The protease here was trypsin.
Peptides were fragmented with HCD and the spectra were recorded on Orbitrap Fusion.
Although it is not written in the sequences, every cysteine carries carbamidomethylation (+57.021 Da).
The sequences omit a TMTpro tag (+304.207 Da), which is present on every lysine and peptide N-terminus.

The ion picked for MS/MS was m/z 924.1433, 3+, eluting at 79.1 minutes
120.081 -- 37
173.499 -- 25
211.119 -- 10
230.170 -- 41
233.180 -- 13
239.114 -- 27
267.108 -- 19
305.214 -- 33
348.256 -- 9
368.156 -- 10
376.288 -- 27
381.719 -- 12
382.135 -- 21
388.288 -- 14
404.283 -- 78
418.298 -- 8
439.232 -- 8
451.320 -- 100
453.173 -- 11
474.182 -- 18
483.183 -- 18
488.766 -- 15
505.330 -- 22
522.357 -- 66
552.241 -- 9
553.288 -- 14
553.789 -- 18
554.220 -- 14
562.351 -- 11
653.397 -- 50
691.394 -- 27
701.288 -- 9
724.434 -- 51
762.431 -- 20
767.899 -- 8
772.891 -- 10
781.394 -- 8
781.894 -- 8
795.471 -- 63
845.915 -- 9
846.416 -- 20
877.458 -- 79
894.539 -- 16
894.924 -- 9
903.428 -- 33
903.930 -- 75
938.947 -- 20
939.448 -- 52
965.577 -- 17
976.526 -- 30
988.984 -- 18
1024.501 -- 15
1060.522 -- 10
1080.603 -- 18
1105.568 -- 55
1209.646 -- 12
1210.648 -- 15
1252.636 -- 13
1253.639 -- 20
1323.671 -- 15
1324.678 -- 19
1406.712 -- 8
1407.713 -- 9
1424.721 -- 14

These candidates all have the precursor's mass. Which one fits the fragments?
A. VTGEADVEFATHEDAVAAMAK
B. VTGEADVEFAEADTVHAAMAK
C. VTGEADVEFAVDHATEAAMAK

The peptide is VTGEADVEFATHEDAVAAMAK (A). b and y ions matched: 24 for A, 15 for B and 15 for C.

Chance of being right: 0.99
Explained peaks:
imm(F): 120.081
int. TH-CO: 211.119
int. TH: 239.114
int. HE: 267.108
whole tag: 305.214
int. THE: 368.156
a1+: 376.288
int. HED: 382.135
b1+: 404.283
y1+: 451.320
int. HEDA: 453.173
int. THED: 483.183
b2+: 505.330
y2+: 522.357
b3+: 562.351
y3+: 653.397
b4+: 691.394
y4+: 724.434
b5+: 762.431
b12++: 781.394
b12++ isotope: 781.894
y5+: 795.471
b13++: 845.915
b6+: 877.458
y6+: 894.539
b14++: 903.428
b15++: 938.947
y7+: 965.577
b7+: 976.526
y8+: 1080.603
b8+: 1105.568
y9+: 1209.646
y9+ isotope: 1210.648
b9+: 1252.636
b9+ isotope: 1253.639
b10+: 1323.671
b10+ isotope: 1324.678
b11-H2O+: 1406.712
b11-H2O+ isotope: 1407.713
b11+: 1424.721